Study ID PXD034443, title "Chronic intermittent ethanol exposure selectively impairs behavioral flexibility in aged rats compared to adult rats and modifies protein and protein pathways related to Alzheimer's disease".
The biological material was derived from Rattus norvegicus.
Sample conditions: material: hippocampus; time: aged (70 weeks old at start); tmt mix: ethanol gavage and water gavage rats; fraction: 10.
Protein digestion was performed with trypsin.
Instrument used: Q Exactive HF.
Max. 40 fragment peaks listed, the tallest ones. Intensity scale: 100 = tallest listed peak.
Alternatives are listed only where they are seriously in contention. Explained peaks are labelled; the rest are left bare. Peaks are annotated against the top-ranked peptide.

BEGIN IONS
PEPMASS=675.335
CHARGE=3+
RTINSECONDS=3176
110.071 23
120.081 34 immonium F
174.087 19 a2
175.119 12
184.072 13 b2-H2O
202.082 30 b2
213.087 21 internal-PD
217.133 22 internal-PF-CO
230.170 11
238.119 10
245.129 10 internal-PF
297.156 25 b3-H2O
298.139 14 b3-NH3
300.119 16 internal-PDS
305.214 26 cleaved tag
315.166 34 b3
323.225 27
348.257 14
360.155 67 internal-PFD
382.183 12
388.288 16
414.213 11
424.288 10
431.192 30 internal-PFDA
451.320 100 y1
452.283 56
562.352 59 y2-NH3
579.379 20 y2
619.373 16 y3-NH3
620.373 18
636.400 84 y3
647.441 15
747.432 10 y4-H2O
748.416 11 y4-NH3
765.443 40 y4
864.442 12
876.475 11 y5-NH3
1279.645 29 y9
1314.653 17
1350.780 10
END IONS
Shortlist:
- NSLPFDAPDSSQEGQK[TMTpro] 90%
PTMs: a TMTpro tag on K16
Elemental formula: C80[13C]7H135N21[15N]2O32
Explained intensity: 73%
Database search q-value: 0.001
Organism: Rattus norvegicus
Precursor neutral mass: 2022.983 Da